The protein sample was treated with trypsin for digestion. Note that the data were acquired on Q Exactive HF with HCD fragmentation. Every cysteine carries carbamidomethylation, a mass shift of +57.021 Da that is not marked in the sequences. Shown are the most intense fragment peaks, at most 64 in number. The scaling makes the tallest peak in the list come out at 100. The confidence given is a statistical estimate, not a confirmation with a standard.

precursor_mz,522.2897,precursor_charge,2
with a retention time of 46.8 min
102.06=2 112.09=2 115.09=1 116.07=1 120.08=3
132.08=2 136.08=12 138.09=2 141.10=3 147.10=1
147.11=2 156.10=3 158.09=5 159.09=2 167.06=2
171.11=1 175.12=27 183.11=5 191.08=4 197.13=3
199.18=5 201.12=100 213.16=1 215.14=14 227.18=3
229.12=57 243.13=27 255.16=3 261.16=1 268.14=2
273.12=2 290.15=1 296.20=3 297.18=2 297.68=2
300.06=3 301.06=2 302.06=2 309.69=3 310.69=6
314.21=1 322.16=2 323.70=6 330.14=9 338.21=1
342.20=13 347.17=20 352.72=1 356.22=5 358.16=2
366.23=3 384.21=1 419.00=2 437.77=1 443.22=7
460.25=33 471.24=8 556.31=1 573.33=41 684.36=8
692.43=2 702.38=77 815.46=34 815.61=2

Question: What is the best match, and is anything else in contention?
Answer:
#1 DLIEIIGDR - 0.99

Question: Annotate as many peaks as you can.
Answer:
102.06 → immonium E
112.09 → immonium R-NH3
158.09 → y1-NH3
171.11 → IG internal
175.12 → y1
199.18 → LI-CO internal
201.12 → a2
215.14 → IE-CO internal
227.18 → LI internal
229.12 → b2
243.13 → IE internal
273.12 → y2-NH3
290.15 → y2
314.21 → a3
330.14 → y3-NH3
338.21 → LIE-H2O internal
342.20 → b3
347.17 → y3
356.22 → LIE internal
443.22 → y4-NH3
460.25 → y4
471.24 → b4
556.31 → y5-NH3
573.33 → y5
684.36 → y6-H2O
702.38 → y6
815.46 → y7

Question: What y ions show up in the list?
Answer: y1, y2, y3, y4, y5, y6 and y7.

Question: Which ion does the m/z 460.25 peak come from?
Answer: The identity of the m/z 460.25 peak is y4: the last 4 residues (IGDR), charge 1+.